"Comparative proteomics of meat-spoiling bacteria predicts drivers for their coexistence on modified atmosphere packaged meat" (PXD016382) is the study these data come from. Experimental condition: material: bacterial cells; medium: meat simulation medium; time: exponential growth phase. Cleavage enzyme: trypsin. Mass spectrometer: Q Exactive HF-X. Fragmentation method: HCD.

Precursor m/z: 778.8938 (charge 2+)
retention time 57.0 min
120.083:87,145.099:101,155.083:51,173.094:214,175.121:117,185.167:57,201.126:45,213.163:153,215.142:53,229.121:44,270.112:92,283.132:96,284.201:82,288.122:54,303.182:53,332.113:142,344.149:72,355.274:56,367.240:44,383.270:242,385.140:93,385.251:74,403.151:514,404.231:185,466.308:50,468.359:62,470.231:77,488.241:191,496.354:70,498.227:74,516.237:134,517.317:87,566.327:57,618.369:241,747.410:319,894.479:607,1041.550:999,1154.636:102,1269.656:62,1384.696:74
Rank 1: ATDDIFFETITQR
Conf.: 0.99
Modified residues: none | Chemical formula: C69H105N17O24 | Theoretical neutral mass: 1555.7518 Da | Precursor mass error: +13.6 ppm | Bonds covered: 11 of 12 | Residues whose order the peaks leave open: A1-T2
Identified fragments: 120.083 = imm(F) | 145.099 = a2 | 155.083 = b2-H2O | 173.094 = b2 | 175.121 = y1 | 201.126 = int. DI-CO | 215.142 = int. TI | 229.121 = int. DI | 270.112 = b3-H2O | 288.122 = b3 | 303.182 = y2 | 332.113 = int. TDD | 344.149 = int. DDI | 385.140 = b4-H2O | 403.151 = b4 | 404.231 = y3 | 488.241 = a5 | 498.227 = b5-H2O | 516.237 = b5 | 517.317 = y4 | 618.369 = y5 | 747.410 = y6 | 894.479 = y7 | 1041.550 = y8 | 1154.636 = y9 | 1269.656 = y10 | 1384.696 = y11